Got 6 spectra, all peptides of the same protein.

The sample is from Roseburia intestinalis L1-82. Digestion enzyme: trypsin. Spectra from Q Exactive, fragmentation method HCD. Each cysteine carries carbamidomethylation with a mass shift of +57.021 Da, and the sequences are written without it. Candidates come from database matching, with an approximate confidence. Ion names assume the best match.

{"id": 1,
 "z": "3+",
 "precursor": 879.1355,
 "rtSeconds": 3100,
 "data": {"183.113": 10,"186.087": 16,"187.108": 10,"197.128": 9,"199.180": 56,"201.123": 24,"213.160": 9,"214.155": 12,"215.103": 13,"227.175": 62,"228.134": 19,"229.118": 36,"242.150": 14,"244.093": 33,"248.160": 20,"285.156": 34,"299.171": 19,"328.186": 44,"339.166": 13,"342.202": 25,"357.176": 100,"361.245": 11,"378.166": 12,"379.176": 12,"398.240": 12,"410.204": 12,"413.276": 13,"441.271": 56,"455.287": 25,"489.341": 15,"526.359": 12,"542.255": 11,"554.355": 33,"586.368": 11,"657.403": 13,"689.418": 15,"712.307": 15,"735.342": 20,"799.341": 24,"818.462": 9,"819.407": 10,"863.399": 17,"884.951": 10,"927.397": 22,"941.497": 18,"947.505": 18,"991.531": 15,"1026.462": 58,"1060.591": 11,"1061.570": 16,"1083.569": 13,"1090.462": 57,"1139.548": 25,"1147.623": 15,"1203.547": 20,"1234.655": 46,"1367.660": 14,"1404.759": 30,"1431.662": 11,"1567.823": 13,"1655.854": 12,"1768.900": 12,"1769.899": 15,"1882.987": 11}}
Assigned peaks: y2 +TK (248.16), y3 +I (361.25), y4 +K (489.34), y6 +AE (689.42), y7 +E (818.46), y8 +E (947.51), y9 +I (1060.59), y10 +S (1147.62), y11 +S (1234.66), y13 +GI (1404.76), y14 +Y (1567.82), y16 +NS (1768.90), y16^2+ (884.95), y17^2+ +L (941.50), y20^2+ +NAV (1083.57), b2 +ID (229.12), b3 +Q (357.18), b3-H2O (339.17), a2 (201.12), int. NAV (285.16), int. INA (299.17), int. INAV (398.24), y16 isotope (1769.90)
What it could be:
1) IDQINAVLNSYGISSIEEAEKITK (99%)

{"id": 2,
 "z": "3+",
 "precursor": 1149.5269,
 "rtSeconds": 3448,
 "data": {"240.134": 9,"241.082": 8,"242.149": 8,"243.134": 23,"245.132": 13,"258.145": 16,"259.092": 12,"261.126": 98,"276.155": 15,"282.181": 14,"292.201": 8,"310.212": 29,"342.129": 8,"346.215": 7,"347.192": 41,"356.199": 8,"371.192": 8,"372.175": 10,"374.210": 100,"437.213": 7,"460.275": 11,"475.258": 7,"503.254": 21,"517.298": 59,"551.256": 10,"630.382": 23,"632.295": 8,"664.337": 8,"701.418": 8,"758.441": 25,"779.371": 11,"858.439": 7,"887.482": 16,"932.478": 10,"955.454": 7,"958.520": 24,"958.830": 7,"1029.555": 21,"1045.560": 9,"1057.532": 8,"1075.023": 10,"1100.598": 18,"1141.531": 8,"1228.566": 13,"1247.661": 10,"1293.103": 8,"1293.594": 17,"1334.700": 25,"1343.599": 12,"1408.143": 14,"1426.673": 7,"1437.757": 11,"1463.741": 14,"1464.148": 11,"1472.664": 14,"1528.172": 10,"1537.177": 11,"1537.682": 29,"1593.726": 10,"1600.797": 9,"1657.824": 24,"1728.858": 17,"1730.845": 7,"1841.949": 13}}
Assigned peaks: y2 +EK (276.16), y3 +A (347.19), y4 +I (460.28), y5 +G (517.30), y6 +I (630.38), y7 +A (701.42), y8 +G (758.44), y9 +E (887.48), y10 +A (958.52), y11 +A (1029.56), y12 +A (1100.60), y13 +F (1247.66), y14 +S (1334.70), y15 +E (1463.74), y16 +H (1600.80), y17 +G (1657.82), y18 +A (1728.86), y19 +L (1841.95), y21^2+ +CF (1075.02), y23^2+ +CF (1228.57), y24^2+ +E (1293.10), y26^2+ +ET (1408.14), y27^2+ +E (1472.66), y28^2+ +E (1537.18), y29^2+ +L (1593.73), b2 +M[+15.9949]L (261.13), b3 +L (374.21), b4 +E (503.25), b5 +E (632.30), y2-H2O (258.15), y27-NH3^2+ (1464.15), y28-H2O^2+ (1528.17), b3-CH4SO (310.21), b3-H2O (356.20), a3 (346.22), a4 (475.26), int. EE-H2O (241.08), int. LAG (242.15), int. LE (243.13), int. EE (259.09), int. EGAI (371.19), int. LEE (372.18), y24^2+ isotope (1293.59), y28^2+ isotope (1537.68)
What it could be:
1) M[+15.9949]LLEEETECFCFLAGHESFAAAEGAIGIAEK (99%)

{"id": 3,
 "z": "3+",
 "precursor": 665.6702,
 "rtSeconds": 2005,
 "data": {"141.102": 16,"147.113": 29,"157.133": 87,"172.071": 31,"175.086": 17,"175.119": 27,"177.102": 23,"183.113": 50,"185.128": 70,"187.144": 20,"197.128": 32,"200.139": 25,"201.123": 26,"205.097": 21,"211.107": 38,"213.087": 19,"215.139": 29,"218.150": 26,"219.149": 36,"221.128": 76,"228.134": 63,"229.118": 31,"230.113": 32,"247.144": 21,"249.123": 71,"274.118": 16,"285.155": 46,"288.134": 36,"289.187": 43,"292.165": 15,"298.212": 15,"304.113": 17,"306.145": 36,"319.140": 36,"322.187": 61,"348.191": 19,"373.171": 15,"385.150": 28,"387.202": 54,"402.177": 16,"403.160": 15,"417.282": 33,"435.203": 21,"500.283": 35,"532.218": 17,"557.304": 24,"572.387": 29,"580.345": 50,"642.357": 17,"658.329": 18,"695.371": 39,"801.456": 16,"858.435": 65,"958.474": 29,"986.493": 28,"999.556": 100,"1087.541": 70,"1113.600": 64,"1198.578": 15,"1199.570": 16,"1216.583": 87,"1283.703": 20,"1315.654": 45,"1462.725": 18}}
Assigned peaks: y1 +K (147.11), y2 +A (218.15), y3 +A (289.19), y4 +K (417.28), y5 +Y (580.35), y6 +D (695.37), y6^2+ (348.19), y7 +Y (858.44), y8 +Q (986.49), y9 +T (1087.54), y10 +E (1216.58), y11 +V (1315.65), y11^2+ (658.33), y12 +F (1462.73), b2 +IN (228.13), b3 +G (285.16), y2-NH3 (201.12), y10-H2O (1198.58), b2-NH3 (211.11), a2 (200.14), int. GFT-H2O (288.13), int. GFT (306.15), int. NGF (319.14)
What it could be:
1) INGFTFVETQYDYKAAK (99%)
Likely also present: AILTSDLGINPTNDGKVIR (3+, m/z 666.37): y1 (175.12), b2 (185.13), b3 (298.21), y5 (572.39), y7 (801.46), y9 (999.56), y10 (1113.60), y12 (1283.70)

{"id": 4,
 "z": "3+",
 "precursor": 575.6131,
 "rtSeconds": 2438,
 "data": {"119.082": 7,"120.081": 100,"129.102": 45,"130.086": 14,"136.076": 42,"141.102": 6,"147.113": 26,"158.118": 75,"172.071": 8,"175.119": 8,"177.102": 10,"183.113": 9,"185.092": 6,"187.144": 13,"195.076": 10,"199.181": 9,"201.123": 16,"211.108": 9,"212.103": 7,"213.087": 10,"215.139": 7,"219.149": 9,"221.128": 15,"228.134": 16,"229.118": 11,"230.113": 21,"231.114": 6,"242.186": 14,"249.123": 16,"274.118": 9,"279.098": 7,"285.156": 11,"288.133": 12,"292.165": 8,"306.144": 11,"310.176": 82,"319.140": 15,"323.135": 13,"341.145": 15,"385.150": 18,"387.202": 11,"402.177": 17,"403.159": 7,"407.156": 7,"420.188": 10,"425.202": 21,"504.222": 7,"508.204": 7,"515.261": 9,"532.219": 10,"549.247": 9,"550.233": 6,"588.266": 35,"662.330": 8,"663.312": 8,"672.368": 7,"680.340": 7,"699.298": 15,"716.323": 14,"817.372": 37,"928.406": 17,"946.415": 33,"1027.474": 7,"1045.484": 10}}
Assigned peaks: y1 +K (147.11), y2 +Y (310.18), y3 +D (425.20), y4 +Y (588.27), y5 +Q (716.32), y6 +T (817.37), y7 +E (946.42), y8 +V (1045.48), b2 +IN (228.13), b3 +G (285.16), b6 +FTF (680.34), y1-H2O (129.10), y1-NH3 (130.09), y2-H2O (292.17), y5-NH3 (699.30), y7-H2O (928.41), y8-H2O (1027.47), b2-NH3 (211.11), b5-H2O (515.26), b6-H2O (662.33), b6-NH3 (663.31), int. NG (172.07), int. VE-CO (201.12), int. TQ-H2O (212.10), int. FT-CO (221.13), int. VE (229.12), int. TQ (230.11), int. FT-H2O (231.11), int. FT (249.12), int. YD (279.10), int. GFT-H2O (288.13), int. GFT (306.14), int. NGF (319.14), int. QYD (407.16), int. NGFT (420.19), int. TQYD (508.20), imm. F (120.08), imm. Y (136.08)
What it could be:
1) INGFTFVETQYDYK (99%)

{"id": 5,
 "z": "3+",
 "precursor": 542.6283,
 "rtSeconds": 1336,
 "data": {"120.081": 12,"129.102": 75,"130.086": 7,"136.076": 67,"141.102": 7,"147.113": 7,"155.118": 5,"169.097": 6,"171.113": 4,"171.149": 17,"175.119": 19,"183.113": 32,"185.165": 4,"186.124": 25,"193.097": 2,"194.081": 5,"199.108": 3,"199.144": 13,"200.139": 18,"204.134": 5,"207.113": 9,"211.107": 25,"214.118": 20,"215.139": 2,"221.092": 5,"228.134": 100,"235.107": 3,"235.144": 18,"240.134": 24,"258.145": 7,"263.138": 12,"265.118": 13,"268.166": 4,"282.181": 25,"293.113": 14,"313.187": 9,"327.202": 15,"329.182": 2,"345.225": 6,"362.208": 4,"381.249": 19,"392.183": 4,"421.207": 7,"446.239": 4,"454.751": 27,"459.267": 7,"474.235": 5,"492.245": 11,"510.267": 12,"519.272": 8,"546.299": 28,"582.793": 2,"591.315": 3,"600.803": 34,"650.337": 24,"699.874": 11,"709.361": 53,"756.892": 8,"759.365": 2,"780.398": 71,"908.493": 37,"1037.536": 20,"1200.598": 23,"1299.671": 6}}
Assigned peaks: y1 +R (175.12), y3 +GL (345.23), y4 +N (459.27), y5 +S (546.30), y6 +Y (709.36), y7 +A (780.40), y8 +K (908.49), y8^2+ (454.75), y9 +E (1037.54), y9^2+ (519.27), y10 +Y (1200.60), y10^2+ (600.80), y11 +V (1299.67), y11^2+ (650.34), y12^2+ +V (699.87), y13^2+ +N (756.89), b2 +LN (228.13), b3 +V (327.20), y8-NH3^2+ (446.24), y9-H2O^2+ (510.27), b2-NH3 (211.11), a2 (200.14), int. GL (171.11), int. VV-CO (171.15), int. NV-CO (186.12), int. VV (199.14), int. AY-CO (207.11), int. NV (214.12), int. AY (235.11), int. VY-CO (235.14), int. EK-H2O (240.13), int. EK (258.15), int. VY (263.14), int. YE-CO (265.12), int. YE (293.11), int. NVV (313.19), int. EKA (329.18), int. VVY (362.21), int. VYE (392.18), int. YEK (421.21), int. YEKA (492.25), imm. Y (136.08)
What it could be:
1) LNVVYEKAYSNGLR (99%)

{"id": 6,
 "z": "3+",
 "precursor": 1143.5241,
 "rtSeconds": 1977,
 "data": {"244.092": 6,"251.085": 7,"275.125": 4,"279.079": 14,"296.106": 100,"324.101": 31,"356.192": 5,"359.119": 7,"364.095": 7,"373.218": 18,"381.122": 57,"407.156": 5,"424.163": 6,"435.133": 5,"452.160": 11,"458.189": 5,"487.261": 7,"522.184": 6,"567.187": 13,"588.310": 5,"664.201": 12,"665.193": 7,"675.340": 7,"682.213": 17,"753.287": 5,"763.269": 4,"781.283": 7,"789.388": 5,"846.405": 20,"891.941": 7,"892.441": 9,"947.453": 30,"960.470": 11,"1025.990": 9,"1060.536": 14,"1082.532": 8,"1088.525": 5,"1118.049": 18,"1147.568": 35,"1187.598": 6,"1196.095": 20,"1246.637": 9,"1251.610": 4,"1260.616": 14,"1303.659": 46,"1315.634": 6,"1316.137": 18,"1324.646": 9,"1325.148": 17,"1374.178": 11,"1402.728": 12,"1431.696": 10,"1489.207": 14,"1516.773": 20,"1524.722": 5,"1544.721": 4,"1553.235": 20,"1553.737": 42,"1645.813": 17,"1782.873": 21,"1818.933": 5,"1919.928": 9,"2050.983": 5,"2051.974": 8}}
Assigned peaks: y3 +PTR (373.22), y4 +N (487.26), y5 +T (588.31), y6 +S (675.34), y7 +N (789.39), y8 +G (846.41), y9 +T (947.45), y10 +I (1060.54), y11 +S (1147.57), y12 +V (1246.64), y13 +G (1303.66), y14 +V (1402.73), y15 +N (1516.77), y16 +E (1645.81), y17 +H (1782.87), y17^2+ (891.94), y18 +H (1919.93), y18^2+ (960.47), y19 +M (2050.98), y19^2+ (1025.99), y20^2+ +I (1082.53), y21^2+ +A (1118.05), y23^2+ +GV (1196.10), y24^2+ +E (1260.62), y25^2+ +Q (1324.65), y26^2+ +V (1374.18), y27^2+ +D (1431.70), y28^2+ +D (1489.21), y29^2+ +A (1524.72), y30^2+ +G (1553.24), b2 +CY (324.10), b3 +G (381.12), b4 +A (452.16), b5 +D (567.19), b6 +D (682.21), b7 +V (781.28), y3-NH3 (356.19), y24-H2O^2+ (1251.61), y25-H2O^2+ (1315.63), y25-NH3^2+ (1316.14), y30-NH3^2+ (1544.72), b6-H2O (664.20), b7-H2O (763.27), a2 (296.11), a4 (424.16), a7 (753.29), int. EN (244.09), int. HH (275.13), int. GADD (359.12), int. YGAD (407.16), int. DDVQ (458.19), y17^2+ isotope (892.44), y25^2+ isotope (1325.15), y30^2+ isotope (1553.74), y19 isotope (2051.97)
What it could be:
1) CYGADDVQEGVAIMHHENVGVSITGNSTNPTR (99%)

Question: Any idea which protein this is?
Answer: GGGtGRT protein (RIL182_01792, C7GFG3).

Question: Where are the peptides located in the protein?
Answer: IDQINAVLNSYGISSIEEAEKITK (11-34), MLLEEETECFCFLAGHESFAAAEGAIGIAEK (110-140), INGFTFVETQYDYK (167-180), INGFTFVETQYDYKAAK (167-183), LNVVYEKAYSNGLR (184-197), CYGADDVQEGVAIMHHENVGVSITGNSTNPTR (202-233).

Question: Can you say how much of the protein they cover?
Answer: 35% of the sequence (118 out of 336 residues).